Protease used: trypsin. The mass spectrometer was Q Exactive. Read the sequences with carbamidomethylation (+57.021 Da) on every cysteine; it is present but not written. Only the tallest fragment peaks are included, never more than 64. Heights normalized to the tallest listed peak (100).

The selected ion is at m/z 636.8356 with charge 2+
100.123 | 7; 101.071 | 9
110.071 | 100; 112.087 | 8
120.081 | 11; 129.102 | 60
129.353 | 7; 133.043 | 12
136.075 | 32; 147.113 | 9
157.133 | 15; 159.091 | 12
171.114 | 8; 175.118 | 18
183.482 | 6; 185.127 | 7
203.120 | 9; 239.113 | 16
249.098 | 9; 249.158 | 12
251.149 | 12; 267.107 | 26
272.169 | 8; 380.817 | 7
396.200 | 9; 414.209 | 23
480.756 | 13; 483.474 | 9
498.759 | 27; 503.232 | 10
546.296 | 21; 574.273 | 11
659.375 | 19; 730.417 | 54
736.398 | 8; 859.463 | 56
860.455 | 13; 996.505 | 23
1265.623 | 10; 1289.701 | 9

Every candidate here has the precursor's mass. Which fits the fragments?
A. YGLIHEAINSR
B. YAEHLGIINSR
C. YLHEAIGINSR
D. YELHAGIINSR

Option C: YLHEAIGINSR. b and y ions that find a matching peak: 1 for A, 2 for B, 8 for C and 3 for D.

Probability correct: 99%
Fragment assignments:
110.071	imm. H
859.463	y8
730.417	y7
136.075	imm. Y
498.759	y9^2+
267.107	int HE
414.209	b3
996.505	y9
546.296	y5
659.375	y6
175.118	y1
239.113	int HE-28
157.133	int AI-28
249.158	a2
251.149	int LH
249.098	int HE-18
396.200	b3-18
112.087	imm. R-17
185.127	int AI